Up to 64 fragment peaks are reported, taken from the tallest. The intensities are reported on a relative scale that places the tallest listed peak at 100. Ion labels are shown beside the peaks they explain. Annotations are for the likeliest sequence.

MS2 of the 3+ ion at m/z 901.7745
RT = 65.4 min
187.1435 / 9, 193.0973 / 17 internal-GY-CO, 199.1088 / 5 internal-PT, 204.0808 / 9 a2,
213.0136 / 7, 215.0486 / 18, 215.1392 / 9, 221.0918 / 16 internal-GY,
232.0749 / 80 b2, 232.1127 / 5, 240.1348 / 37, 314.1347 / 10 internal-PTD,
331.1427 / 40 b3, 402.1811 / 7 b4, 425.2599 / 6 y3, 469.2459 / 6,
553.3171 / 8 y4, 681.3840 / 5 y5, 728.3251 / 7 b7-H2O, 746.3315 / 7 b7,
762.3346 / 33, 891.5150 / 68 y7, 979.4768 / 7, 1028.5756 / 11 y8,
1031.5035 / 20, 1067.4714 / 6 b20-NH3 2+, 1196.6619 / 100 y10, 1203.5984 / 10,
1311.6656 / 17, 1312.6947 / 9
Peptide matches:
#1 AC[Carbamidomethyl]VATGWPTDGYLDPAHPLQQHIR (strong, 90%)
Modified residues: carbamidomethylation on C2 | Chemical formula: C120H179N35O35S | Calculated monoisotopic mass: 2702.3024 Da | Mass error: -0.3 ppm | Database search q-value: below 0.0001 | Precursor neutral mass: 2702.302 Da

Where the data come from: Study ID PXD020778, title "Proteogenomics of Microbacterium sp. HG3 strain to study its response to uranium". Sample organism: Microbacterium sp. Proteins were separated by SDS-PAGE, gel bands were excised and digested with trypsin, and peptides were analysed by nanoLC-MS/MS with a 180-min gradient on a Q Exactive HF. Sample conditions: strain: HG3. Protease for the digest: trypsin. Analysis was carried out on Q Exactive HF.